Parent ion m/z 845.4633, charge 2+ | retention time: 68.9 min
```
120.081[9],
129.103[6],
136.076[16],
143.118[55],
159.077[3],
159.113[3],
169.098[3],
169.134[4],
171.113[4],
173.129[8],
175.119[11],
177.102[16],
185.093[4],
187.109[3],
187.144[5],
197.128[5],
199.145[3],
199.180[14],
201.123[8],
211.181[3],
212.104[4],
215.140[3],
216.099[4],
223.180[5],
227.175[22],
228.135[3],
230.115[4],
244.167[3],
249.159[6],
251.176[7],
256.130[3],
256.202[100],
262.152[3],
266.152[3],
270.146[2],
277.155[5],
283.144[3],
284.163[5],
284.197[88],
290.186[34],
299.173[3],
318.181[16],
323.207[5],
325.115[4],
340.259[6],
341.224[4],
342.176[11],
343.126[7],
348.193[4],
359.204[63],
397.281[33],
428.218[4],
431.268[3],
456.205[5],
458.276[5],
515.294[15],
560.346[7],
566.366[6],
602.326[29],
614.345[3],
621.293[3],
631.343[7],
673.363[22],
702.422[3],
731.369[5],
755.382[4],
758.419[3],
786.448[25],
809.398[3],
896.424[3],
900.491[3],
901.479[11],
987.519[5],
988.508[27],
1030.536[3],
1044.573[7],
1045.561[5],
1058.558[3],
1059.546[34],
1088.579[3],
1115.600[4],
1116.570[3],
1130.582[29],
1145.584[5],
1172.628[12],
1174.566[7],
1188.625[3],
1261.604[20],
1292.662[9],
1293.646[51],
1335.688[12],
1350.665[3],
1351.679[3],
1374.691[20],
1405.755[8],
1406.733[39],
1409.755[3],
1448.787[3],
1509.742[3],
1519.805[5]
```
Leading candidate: (cam)-LLIYAASDLASGVPSR - strong
Modifications: carbamidomethylation on the N-terminus
Theoretical neutral mass: 1688.9097 Da
Precursor mass error: +1.4 ppm
Backbone bonds with an ion: 15 of 15
Precursor neutral mass: 1688.912 Da
Residues the ladder does not order: none
Ion assignments: 136.08 Imm-Y, 143.12 a1, 159.08 int. AS, 169.13 int. VP-CO, 171.11 b1, 175.12 y1, 185.09 int. PS, 197.13 int. VP, 199.18 int. LI-CO, 212.10 int. AAS-H2O, 216.10 int. ASG, 227.18 int. LI, 230.12 int. AAS, 249.16 int. IY-CO, 256.20 a2, 262.15 y2, 266.15 int. VPS-H2O, 277.16 int. IY, 284.16 int. VPS, 284.20 b2, 342.18 y3-NH3, 348.19 int. IYA, 359.20 y3, 397.28 b3, 458.28 y4, 515.29 y5, 560.35 b4, 602.33 y6, 673.36 y7, 702.42 b6, 786.45 y8, 901.48 y9, 988.51 y10, 1059.55 y11, 1130.58 y12, 1293.65 y13, 1406.73 y14, 1519.81 y15

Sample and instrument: Taxonomy: Homo sapiens. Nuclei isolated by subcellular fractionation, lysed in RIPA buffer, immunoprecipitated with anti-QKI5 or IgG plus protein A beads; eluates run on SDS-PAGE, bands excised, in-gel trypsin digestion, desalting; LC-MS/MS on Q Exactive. Recorded for this sample: strain: THP-1; material: nuclear lysate; treatment: anti-QKI5 immunoprecipitation. Protease for the digest: trypsin. Spectra were acquired by HCD fragmentation; the instrument was Q Exactive.